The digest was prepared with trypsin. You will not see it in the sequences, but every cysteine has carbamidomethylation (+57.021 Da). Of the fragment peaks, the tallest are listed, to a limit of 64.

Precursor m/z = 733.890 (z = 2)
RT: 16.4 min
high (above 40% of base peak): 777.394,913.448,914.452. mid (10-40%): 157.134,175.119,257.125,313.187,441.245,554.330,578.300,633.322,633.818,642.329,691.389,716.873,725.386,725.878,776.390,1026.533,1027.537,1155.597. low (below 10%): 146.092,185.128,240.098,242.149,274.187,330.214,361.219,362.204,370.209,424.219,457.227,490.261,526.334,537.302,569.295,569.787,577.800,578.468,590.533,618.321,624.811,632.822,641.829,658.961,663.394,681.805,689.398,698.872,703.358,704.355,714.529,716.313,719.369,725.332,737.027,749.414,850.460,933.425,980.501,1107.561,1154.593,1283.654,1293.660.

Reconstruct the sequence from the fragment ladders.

Precursor neutral mass is 1465.765 Da (m/z 733.890, charge state 2+).

y series read C-terminus first; origin at water plus a proton (19.018):
y1 175.119: +156.101 = R
y2 274.187: +99.068 = V
y3 361.219: +87.032 = S
y4 490.261: +129.042 = E
y5 618.321: +128.060 = Q
y6 719.369: +101.048 = T
y7 776.390: +57.021 = G
y8 913.448: +137.058 = H
y9 1026.533: +113.085 = L/I
y10 1154.593: +128.060 = Q
Beyond the last y ion, up to the whole peptide (MH+): 312.18 = a gap, not read here

The b-ion series, read from the N-terminus, with a start of 1.007 (one proton):
b2 185.128: +184.121 = possibly A + L/I
b3 313.187: +128.059 = Q
b4 441.245: +128.058 = Q
b5 554.330: +113.085 = L/I
b6 691.389: +137.059 = H

The steps fix <184.121>QQLHGTQESVR, where a mass stands for residues that they leave open. Leu and Ile weigh the same, so both are written L.

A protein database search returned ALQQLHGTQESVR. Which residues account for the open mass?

184.121 = AL (calculated 184.121)
Calculated mass 1465.764 Da; observed 1465.765 Da.

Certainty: 0.99
Labelled peaks:
y1+	175.119
y2+	274.187
y3+	361.219
y4+	490.261
y5+	618.321
y6+	719.369
y7+	776.390
y8+	913.448
y8++	457.227
y9+	1026.533
y10+	1154.593
y10++	577.800
y11++	641.829
b2+	185.128
b3+	313.187
b4+	441.245
b5+	554.330
b6+	691.389
y11-H2O++	632.822
y11-NH3++	633.322
b4-NH3+	424.219
b5-NH3+	537.302
a2+	157.134
a5+	526.334
a6+	663.394
int LQ	242.149
int QQ	257.125
int LQQ	370.209
y11-NH3++ iso1	633.818